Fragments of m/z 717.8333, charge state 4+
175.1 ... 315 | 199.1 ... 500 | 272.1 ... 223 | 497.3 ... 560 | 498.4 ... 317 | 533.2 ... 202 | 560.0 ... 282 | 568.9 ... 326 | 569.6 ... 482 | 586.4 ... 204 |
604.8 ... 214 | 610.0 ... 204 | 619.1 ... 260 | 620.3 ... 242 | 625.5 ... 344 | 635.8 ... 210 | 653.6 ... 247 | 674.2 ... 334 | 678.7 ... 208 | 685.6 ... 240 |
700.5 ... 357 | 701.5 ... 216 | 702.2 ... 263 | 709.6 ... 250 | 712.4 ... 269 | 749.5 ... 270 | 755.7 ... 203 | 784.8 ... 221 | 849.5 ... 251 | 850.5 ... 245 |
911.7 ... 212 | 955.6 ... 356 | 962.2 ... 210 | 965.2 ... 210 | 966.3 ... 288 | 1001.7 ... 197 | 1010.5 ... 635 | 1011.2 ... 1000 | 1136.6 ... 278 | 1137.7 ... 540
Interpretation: VSDSESEDPPRPQASDSESEELPKPR
Probability: 90%
Other candidates: none in contention
PTMs: none; Bonds covered: 8 of 25; From protein: Protein IWS1 homolog (Iws1, Q8C1D8); Stretches of unproven order: V1-S6, E7-D8, P10-D16, S17-E18, S19-L22, P23-K24
Annotated peaks:
1010.5	y18^2
497.3	y4
955.6	y8
674.2	y18^3
175.1	y1
849.5	b16^2 or b8
272.1	y2
962.2	y17^2
586.4	y10^2
755.7	y20^3

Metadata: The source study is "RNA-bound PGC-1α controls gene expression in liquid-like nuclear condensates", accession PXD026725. Derived from Mus musculus. Proteins were proteolysed with trypsin. Fragment m/z values are accurate only to about 0.5.